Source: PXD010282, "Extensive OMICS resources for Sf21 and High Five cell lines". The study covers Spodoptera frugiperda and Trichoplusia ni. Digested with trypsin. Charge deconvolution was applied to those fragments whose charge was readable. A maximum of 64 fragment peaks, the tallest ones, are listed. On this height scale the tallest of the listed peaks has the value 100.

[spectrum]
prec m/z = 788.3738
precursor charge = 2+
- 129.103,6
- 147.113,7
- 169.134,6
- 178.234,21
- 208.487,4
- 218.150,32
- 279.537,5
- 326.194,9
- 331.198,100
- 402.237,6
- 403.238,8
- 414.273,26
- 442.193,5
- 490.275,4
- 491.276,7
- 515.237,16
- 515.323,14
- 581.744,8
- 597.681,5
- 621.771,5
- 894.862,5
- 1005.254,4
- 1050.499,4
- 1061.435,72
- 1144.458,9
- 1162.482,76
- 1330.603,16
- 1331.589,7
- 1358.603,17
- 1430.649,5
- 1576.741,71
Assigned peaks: y1 147.113; y2 218.150; y4 414.273; y5 515.323; b4 515.237; b9 1061.435; b10 1162.482; b10^2 581.744; b12 1358.603; y1-H2O 129.103; b10-H2O 1144.458; a12 1330.603
Top candidate: GRWDQSSEDTPVAK, 90%
PTMs: none; Precursor mass error: +0.3 ppm; Share of listed intensity explained: 52%; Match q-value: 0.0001